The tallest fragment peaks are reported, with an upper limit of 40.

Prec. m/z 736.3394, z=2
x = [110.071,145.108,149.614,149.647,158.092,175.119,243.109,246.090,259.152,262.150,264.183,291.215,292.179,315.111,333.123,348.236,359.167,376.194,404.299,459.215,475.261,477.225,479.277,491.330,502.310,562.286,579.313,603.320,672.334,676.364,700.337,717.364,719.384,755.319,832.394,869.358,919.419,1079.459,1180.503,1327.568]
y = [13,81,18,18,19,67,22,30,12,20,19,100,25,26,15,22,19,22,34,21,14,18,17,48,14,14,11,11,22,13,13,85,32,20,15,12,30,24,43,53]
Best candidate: [+144.1021]-FTC[+57.0215]SDNQVNSR
Estimated probability: 99%
Elemental formula: C56[13C]3H94N19[15N]O22S | Theoretical neutral mass: 1470.6643 Da | Bond coverage: 10 of 10 | Organism: Mus musculus | Residues whose order the peaks leave open: none
Peaks accounted for: {"cleaved tag": 145.108, "y1-NH3": 158.092, "y1": 175.119, "NQ internal": 243.109, "y2": 262.150, "a1": 264.183, "b1": 292.179, "y3-NH3": 359.167, "y3": 376.194, "y4": 475.261, "y5": 603.320, "y6-NH3": 700.337, "y6": 717.364, "b5": 755.319, "y7": 832.394, "b6": 869.358, "y8": 919.419, "y9": 1079.459, "y10": 1180.503}

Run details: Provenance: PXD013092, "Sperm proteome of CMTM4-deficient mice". The material is from Mus musculus. Pooled sperm proteins reduced with DTT, alkylated with iodoacetamide, trypsin digested overnight, iTRAQ labelled; analysed on a Q Exactive. The proteins were cleaved with trypsin. Spectrometer: Q Exactive.